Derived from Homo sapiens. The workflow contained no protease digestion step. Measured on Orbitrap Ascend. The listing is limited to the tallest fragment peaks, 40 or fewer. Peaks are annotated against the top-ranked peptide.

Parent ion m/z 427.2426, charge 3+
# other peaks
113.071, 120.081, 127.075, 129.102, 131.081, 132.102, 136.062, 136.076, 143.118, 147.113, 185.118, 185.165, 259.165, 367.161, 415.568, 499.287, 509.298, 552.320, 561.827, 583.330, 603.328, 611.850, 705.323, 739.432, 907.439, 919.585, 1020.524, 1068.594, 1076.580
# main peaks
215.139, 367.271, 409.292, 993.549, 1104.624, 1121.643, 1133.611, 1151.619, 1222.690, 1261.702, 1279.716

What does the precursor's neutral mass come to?
The expression (m/z − 1.00728) × 3 evaluates to 1278.706 Da.

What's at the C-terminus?
Lysine [K].

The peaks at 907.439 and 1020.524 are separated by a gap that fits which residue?
The two peaks differ by 113.085; this matches leucine or isoleucine (L/I), residue mass 113.084.

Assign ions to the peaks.
147.113 is y1 | 919.585 is y7 | 1121.643 is y9 | 1222.690 is y10 | 611.850 is y10^2+ | 907.439 is b8 | 1020.524 is b9 | 1133.611 is b10 | 129.102 is y1-H2O | 509.298 is y8-NH3^2+ | 1104.624 is y9-NH3 | 552.320 is y9-H2O^2+ | 131.081 is a2 | 1279.716 is p | 120.081 is immonium F

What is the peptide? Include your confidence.
GTSDRFSRILK
Match confidence: 99%

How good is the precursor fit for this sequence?
Computed m/z 427.2421, giving +1.2 ppm error.

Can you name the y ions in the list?
y1, y7, y9 and y10.

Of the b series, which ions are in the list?
b8, b9 and b10.